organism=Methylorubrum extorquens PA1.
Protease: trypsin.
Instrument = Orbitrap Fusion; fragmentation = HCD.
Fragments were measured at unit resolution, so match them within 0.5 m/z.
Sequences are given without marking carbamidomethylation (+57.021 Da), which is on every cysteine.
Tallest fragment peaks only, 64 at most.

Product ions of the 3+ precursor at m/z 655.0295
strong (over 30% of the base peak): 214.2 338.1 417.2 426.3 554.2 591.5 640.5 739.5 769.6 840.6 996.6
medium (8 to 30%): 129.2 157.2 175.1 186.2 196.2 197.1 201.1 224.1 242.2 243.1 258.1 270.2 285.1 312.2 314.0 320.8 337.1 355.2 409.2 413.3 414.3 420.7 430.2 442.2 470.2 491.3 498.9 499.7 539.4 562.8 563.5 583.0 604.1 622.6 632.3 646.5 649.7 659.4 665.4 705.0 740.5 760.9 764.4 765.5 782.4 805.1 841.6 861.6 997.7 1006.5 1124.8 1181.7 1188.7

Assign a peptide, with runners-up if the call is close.
  QILAEGAVGQGVTVTLNHR: very high, 99%

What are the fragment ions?
175.1 = y1; 214.2 = a2; 224.1 = b2-H2O; 242.2 = b2; 270.2 = y4++; 312.2 = y2; 320.8 = y5++; 355.2 = b3; 426.3 = y3; 498.9 = y9++; 539.4 = y4; 562.8 = y10++ or b12++; 591.5 = y11++; 604.1 = b13-H2O++; 640.5 = y5; 665.4 = b7-H2O; 705.0 = y14++; 739.5 = y6; 740.5 = y6 iso1; 764.4 = b8-H2O; 769.6 = y15++ or b16++; 782.4 = b8; 805.1 = y16++; 840.6 = y7; 841.6 = y7 iso1; 861.6 = y17++; 996.6 = y9; 997.7 = y9 iso1; 1124.8 = y10; 1181.7 = y11

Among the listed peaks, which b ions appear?
b2, b3 and b8.

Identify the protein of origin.
Asparaginase (KEC54_24210, A0AAX3WD34), residues 162 to 180 (not unique: other genes encoding it, 2).

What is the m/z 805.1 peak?
m/z 805.1 corresponds to y16++, i.e. the last 16 residues (AEGAVGQGVTVTLNHR), charge 2+.